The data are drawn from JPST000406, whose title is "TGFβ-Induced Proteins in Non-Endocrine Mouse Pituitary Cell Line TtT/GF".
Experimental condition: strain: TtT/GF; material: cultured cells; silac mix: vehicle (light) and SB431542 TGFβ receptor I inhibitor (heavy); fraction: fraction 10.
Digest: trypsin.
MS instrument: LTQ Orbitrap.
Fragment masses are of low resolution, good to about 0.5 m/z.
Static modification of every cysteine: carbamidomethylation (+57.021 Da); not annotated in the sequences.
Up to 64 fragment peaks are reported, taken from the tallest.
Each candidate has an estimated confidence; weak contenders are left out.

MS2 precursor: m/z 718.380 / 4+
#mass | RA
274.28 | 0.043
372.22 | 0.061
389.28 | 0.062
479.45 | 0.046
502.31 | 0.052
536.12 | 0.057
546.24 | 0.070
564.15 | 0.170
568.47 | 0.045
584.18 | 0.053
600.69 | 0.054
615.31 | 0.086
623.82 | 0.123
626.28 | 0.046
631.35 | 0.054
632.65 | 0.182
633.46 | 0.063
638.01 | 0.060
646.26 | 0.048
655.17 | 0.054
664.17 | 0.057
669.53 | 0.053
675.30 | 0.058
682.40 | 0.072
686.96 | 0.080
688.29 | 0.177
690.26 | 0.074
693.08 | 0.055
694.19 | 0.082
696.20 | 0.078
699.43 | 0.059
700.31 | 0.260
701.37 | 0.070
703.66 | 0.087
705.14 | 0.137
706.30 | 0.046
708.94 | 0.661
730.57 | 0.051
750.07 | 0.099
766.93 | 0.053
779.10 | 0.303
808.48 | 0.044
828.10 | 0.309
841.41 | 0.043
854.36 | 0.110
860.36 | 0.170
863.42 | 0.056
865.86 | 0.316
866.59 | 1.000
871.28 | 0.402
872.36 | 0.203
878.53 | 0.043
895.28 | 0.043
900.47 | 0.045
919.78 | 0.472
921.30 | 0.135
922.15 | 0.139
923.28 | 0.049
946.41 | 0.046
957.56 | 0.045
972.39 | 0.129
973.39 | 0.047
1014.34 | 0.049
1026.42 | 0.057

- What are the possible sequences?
  1. ICDFSNASK[+6.0201]PQTIQESTGGIVEVLHK[+6.0201] [near certain]

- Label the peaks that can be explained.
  {"502.31": "y4", "631.35": "y5", "730.57": "y6", "900.47": "y8", "921.30": "y17++", "779.10": "y22+++", "828.10": "y23+++", "866.59": "y24+++", "919.78": "y25+++", "274.28": "b2", "389.28": "b3", "536.12": "b4", "895.28": "b8", "564.15": "b10++", "863.42": "b15++", "854.36": "b15-H2O++"}

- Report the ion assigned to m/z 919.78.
  What appears at m/z 919.78 is y25+++, namely the last 25 residues (CDFSNASKPQTIQESTGGIVEVLHK), charge 3+.

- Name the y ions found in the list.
  y4, y5, y6, y8, y17, y22, y23, y24 and y25.

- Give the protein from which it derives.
  Peroxisomal multifunctional enzyme type 2 (Hsd17b4, P51660), residues 276 to 301.